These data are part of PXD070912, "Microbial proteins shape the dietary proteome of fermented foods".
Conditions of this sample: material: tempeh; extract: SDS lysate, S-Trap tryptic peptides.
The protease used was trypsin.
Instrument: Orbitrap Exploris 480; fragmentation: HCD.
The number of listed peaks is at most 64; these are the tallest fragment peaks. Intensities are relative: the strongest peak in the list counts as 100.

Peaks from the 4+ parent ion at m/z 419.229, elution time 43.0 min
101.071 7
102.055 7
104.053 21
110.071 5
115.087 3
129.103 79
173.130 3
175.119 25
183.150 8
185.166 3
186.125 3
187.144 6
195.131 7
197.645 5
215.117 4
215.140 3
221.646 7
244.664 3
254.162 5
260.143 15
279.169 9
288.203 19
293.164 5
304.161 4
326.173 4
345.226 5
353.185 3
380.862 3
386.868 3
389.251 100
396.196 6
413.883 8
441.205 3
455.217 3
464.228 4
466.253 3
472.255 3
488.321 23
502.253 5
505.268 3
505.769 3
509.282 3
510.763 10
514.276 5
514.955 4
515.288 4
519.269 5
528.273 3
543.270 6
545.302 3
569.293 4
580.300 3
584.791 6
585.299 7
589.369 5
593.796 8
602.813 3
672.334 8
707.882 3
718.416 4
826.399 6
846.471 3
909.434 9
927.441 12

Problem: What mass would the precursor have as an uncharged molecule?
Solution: 1672.887 Da; that is (m/z − 1.00728) times 4.

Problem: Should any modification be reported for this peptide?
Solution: Negative.

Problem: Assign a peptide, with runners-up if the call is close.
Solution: MKPIDDKQETVTIR (near certain, 99%)

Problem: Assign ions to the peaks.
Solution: 175.119 = y1, 288.203 = y2, 389.251 = y3, 195.131 = y3 2+, 488.321 = y4, 244.664 = y4 2+, 589.369 = y5, 718.416 = y6, 846.471 = y7, 545.302 = y9 2+, 602.813 = y10 2+, 707.882 = y12 2+, 472.255 = y12 3+, 514.955 = y13 3+, 260.143 = b2, 543.270 = b9 2+, 593.796 = b10 2+, 396.196 = b10 3+, 186.125 = y3-H2O 2+, 584.791 = b10-H2O 2+, 187.144 = TI-CO internal, 215.140 = TI internal, 326.173 = PID internal, 569.293 = PIDDK internal, 101.071 = immonium Q, 102.055 = immonium E, 104.053 = immonium M, 515.288 = y13 3+ isotope

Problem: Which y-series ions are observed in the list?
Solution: y1, y2, y3, y4, y5, y6, y7, y9, y10, y12 and y13.

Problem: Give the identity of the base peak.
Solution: The signal at m/z 389.251 is annotated y3: the last 3 residues (TIR), charge 1+.

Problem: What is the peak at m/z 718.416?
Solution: Peak at m/z 718.416, assigned y6: the last 6 residues (ETVTIR), charge 1+.